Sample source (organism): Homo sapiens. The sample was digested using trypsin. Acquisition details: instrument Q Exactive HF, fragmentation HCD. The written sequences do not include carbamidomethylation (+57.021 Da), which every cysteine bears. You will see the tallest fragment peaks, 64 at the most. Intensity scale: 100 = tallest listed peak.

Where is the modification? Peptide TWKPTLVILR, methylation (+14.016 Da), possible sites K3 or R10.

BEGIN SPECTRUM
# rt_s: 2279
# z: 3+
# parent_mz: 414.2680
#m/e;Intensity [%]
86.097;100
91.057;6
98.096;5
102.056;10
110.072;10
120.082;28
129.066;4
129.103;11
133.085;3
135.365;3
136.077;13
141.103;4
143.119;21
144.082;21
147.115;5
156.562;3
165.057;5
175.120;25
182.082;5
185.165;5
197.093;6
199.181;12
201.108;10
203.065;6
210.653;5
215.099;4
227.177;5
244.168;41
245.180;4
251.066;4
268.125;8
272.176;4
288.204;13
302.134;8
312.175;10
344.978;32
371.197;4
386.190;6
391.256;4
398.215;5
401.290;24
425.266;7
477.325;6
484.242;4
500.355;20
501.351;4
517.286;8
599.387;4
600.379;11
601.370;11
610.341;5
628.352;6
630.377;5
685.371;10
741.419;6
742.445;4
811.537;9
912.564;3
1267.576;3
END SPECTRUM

On the basis of y1+ at 175.120, y3+ at 401.290 and y4+ at 500.355, the site that fits is K3, not R10. The modification is located at K3, i.e. TWK[Methyl]PTLVILR.

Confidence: probable, 90%
Fragment ions: immonium L/I at 86.097, y1+ at 175.120, y2+ at 288.204, y3+ at 401.290, y8++ at 477.325, y4+ at 500.355, b5-H2O+ at 610.341, b5+ at 628.352, b6+ at 741.419, y7+ at 811.537